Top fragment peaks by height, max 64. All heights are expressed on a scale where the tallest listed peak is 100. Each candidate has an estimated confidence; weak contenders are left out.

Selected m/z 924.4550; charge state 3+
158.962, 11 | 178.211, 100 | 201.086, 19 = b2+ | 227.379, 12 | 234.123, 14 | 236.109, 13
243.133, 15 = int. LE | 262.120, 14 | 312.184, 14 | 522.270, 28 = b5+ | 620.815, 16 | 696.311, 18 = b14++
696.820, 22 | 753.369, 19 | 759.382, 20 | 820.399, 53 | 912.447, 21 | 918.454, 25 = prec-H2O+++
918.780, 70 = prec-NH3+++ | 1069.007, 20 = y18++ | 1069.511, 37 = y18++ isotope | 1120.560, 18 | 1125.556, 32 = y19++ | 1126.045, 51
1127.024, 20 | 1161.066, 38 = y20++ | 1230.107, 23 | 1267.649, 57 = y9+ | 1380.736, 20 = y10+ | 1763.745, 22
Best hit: EAIHALSSSEDGGHIFC[+57.0215]TLESLK[+114.0429]R - 90%
Modifications: carbamidomethylation on C17 and a diglycine remnant of ubiquitin on K23; Formula: C117H187N35O41S; Share of listed intensity explained: 45%; Bonds covered: 6 of 23

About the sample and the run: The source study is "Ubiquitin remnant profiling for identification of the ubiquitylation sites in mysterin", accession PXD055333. Organism: Homo sapiens. The sample: strain: HEK293T; material: cells; genotype: mysterin RING finger mutant (H4014N) overexpression; extract: K-ε-GG ubiquitin remnant peptide enrichment. The digesting enzyme was trypsin. Fragmentation was carried out by HCD, with Orbitrap Fusion Lumos as the instrument.